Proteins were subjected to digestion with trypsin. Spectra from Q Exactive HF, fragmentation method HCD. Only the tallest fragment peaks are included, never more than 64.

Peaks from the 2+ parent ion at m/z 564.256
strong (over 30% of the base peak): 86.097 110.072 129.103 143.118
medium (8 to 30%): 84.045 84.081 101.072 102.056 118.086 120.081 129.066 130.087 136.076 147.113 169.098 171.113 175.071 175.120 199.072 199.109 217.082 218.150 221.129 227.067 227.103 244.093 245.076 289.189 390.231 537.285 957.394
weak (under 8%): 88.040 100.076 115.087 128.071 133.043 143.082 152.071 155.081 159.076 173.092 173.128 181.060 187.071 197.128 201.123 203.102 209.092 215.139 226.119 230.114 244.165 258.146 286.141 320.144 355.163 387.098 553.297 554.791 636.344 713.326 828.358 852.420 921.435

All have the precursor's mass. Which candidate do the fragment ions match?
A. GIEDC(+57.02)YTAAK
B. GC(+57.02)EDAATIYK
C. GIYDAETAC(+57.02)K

Which one? A, GIEDC(+57.02)YTAAK. Matched b and y ions: 9 for A, 1 for B and 3 for C.

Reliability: very strong
Marked peaks: 143.118 is a2, 86.097 is L/I immonium, 129.103 is y1-H2O, 147.113 is y1, 102.056 is E immonium, 84.081 is K-NH3 immonium, 171.113 is b2, 136.076 is Y immonium, 130.087 is y1-NH3, 84.045 is E-H2O immonium, 957.394 is y8, 218.150 is y2, 289.189 is y3, 390.231 is y4, 713.326 is y6, 828.358 is y7, 201.123 is y2-NH3, 88.040 is D immonium, 133.043 is C(cam) immonium, 553.297 is y5